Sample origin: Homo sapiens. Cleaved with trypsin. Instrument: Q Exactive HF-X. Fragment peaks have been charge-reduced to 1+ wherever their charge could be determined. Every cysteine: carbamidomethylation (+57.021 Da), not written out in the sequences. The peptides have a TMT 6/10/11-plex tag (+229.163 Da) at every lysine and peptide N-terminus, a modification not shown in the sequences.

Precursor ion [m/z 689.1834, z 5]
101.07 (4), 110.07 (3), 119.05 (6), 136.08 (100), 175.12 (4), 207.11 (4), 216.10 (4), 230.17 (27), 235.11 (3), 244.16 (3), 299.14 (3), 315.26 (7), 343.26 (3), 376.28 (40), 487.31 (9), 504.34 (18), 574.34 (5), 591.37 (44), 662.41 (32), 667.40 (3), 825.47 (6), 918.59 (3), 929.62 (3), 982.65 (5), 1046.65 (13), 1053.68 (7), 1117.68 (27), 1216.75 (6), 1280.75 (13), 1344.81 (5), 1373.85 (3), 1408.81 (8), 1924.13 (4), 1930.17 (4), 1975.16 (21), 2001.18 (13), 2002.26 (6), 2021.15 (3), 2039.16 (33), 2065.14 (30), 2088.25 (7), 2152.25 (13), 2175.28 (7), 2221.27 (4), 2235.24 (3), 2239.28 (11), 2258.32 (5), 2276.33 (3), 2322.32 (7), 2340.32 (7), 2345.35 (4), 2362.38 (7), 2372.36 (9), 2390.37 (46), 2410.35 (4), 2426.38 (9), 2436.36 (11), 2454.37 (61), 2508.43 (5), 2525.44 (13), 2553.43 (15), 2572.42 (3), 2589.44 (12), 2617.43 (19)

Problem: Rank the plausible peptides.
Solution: IM[Oxidation]KAQAYQTGKDISTNYYASQK, probability 99%

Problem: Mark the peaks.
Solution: y1 376.28 | y2 504.34 | y3 591.37 | y4 662.41 | y5 825.47 | b1 343.26 | b4 918.59 | b5 1046.65 | b6 1117.68 | b7 1280.75 | b8 1408.81 | b11 1924.13 | b12 2039.16 | b13 2152.25 | b14 2239.28 | b15 2340.32 | b16 2454.37 | b17 2617.43 | y2-NH3 487.31 | y2-NH3++ 244.16 | y3-NH3 574.34 | b5-CH4SO 982.65 | b6-CH4SO 1053.68 | b7-CH4SO 1216.75 | b8-CH4SO 1344.81 | b12-CH4SO 1975.16 | b12-H2O 2021.15 | b13-CH4SO 2088.25 | b14-CH4SO 2175.28 | b14-H2O 2221.27 | b15-CH4SO 2276.33 | b15-H2O 2322.32 | b16-CH4SO 2390.37 | b16-H2O 2436.36 | b17-CH4SO 2553.43 | a1 315.26 | a16 2426.38 | a17 2589.44 | int. AY-CO 207.11 | int. TN 216.10 | int. AY 235.11 | imm(Q) 101.07 | imm(Y) 136.08 | tag ion 230.17

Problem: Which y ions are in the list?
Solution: y1, y2, y3, y4 and y5.